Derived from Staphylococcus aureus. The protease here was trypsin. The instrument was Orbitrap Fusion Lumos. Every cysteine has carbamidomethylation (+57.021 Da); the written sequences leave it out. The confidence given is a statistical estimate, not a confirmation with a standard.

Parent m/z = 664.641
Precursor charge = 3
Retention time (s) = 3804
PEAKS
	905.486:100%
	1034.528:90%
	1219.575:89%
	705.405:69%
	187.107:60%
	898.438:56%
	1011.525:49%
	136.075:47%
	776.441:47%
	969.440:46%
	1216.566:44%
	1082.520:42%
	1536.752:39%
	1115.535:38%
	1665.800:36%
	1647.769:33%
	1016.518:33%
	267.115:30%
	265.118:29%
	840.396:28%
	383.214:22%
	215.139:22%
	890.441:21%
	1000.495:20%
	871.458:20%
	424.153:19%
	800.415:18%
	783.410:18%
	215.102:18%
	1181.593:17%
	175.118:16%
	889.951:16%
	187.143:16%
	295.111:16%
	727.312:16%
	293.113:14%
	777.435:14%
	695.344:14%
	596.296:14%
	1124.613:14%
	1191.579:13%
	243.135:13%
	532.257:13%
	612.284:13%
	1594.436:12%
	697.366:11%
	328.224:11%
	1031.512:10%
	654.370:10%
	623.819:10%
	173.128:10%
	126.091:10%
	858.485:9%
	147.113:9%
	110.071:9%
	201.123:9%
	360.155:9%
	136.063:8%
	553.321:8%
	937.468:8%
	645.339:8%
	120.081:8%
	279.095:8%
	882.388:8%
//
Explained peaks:
m/z 147.113: y1+ +K
m/z 532.257: y4+ +TM[+15.9949]H
m/z 645.339: y5+ +L
m/z 1016.518: y9+
m/z 293.113: b2+ +YE
m/z 265.118: a2+
m/z 110.071: imm(H)
m/z 136.075: imm(Y)
Rank 1: YEYDLEYGTNVLTM[+15.9949]HK
Estimated confidence: 0.90
Formula: C89H130N20O30S
Bonds covered: 5 of 15
Neutral mass: 1990.901 Da